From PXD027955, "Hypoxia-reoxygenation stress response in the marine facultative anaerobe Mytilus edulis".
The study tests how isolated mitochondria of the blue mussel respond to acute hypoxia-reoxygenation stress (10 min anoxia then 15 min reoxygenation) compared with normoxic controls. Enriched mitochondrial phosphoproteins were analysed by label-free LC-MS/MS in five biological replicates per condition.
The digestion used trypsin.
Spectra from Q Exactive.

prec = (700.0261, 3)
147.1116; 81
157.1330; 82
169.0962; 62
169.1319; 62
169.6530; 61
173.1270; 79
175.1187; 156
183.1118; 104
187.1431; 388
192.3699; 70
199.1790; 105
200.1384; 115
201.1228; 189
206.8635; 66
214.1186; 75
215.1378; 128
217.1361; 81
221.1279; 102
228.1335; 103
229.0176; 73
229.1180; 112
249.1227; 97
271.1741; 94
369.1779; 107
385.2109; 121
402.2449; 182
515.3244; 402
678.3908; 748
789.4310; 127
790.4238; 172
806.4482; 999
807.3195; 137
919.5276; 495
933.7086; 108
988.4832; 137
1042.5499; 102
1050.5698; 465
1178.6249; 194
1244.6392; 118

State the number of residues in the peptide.
18 residues in total.

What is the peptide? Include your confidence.
TLDGFTDGLQMLQYINLR
Probability: 99%

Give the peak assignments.
175.1187,y1
187.1431,a2
200.1384,IN-CO internal
201.1228,LD-CO internal
215.1378,b2
221.1279,FT-CO internal
228.1335,IN internal
229.1180,LD internal
249.1227,FT internal
271.1741,y2-NH3
369.1779,b4-H2O
385.2109,y3-NH3
402.2449,y3
515.3244,y4
678.3908,y5
789.4310,y6-NH3
806.4482,y6
919.5276,y7
1050.5698,y8
1178.6249,y9

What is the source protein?
Leucine-rich repeat-containing protein 23 (MEDL_4907, A0A8S3PZ95), residues 242 to 259.

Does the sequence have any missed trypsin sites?
No, none.

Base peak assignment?
m/z 806.4482 represents y6, namely the last 6 residues (QYINLR), charge 1+.